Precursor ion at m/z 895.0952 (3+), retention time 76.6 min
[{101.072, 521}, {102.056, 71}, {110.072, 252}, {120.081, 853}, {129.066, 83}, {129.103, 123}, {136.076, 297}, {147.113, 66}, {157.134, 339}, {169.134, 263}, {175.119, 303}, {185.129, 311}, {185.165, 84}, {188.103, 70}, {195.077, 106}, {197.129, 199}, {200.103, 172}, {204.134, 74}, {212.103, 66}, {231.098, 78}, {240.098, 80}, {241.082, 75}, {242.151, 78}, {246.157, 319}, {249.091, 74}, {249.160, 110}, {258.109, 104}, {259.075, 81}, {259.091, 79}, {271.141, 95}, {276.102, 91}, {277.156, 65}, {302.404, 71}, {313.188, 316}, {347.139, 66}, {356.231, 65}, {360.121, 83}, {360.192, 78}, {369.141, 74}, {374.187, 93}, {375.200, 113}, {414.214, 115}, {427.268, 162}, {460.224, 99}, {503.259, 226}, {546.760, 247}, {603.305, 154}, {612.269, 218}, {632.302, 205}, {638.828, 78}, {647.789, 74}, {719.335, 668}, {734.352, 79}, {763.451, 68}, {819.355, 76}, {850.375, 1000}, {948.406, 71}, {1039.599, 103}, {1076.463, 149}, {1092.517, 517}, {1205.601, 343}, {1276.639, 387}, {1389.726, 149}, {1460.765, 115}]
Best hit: IAQM[+15.9949]TEEEQFALALK[+114.0429]MSEQEAR
Reliability: 0.99
Matched intensity: 75%
Bond coverage: 18 of 21
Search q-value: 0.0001
Source protein: BRCA1-A complex subunit RAP80 (UIMC1, Q96RL1)
Species: Homo sapiens
Peaks accounted for: imm. Q (101.072) | imm. E (102.056) | imm. F (120.081) | a2 (157.134) | y1 (175.119) | b2 (185.129) | y3^2+ (188.103) | AQ internal (200.103) | TE internal (231.098) | EQ-H2O internal (240.098) | EE-H2O internal (241.082) | y2 (246.157) | M[+15.9949]T internal (249.091) | EQ internal (258.109) | EE internal (259.091) | QM[+15.9949] internal (276.102) | b3 (313.188) | AQM[+15.9949] internal (347.139) | LK[+114.0429] internal (356.231) | K[+114.0429]M internal (374.187) | y3 (375.200) | ALK[+114.0429] internal (427.268) | b4 (460.224) | y4 (503.259) | y8^2+ (546.760) | y9^2+ (603.305) | y5 (632.302) | y10^2+ (638.828) | y6 (719.335) | b7 (819.355) | y7 (850.375) | b8 (948.406) | b9 (1076.463) | y8 (1092.517) | y9 (1205.601) | y10 (1276.639) | y11 (1389.726) | y12 (1460.765)

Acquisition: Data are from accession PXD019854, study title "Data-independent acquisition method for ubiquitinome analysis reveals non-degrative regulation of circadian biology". Sample source (organism): Homo sapiens. The sample: strain: U2OS; material: cells; treatment: MG132 (proteasome inhibitor); dose: 10 µM; time: 4 h; medium: DMEM with 10% fetal bovine serum; extract: diGly (K-ε-GG) antibody enrichment; fraction: pool P1. The protease used was trypsin. The peptide ions were fragmented by HCD; the mass spectrometer was Q Exactive.